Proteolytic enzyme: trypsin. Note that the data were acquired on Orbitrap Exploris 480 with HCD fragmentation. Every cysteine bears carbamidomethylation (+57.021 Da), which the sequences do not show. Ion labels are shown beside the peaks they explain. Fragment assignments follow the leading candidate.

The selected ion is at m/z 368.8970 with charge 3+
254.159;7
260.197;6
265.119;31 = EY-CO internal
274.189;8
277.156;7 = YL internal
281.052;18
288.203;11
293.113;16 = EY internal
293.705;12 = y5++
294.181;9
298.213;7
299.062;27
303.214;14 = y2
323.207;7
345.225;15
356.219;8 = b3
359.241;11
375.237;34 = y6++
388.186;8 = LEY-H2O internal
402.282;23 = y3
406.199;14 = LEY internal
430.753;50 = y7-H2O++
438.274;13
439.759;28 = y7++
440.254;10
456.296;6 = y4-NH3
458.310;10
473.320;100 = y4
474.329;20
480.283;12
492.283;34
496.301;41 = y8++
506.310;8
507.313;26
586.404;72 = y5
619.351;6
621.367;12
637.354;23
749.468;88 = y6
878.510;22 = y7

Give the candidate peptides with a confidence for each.
ILEYLAVRK (firm, 99%)

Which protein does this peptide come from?
Lon protease 2 (lon2, P36774), residues 357 to 365; it is shared, with other genes numbering 1.

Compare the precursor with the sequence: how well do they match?
The mass error is -1.0 ppm, as the calculated m/z is 368.8974.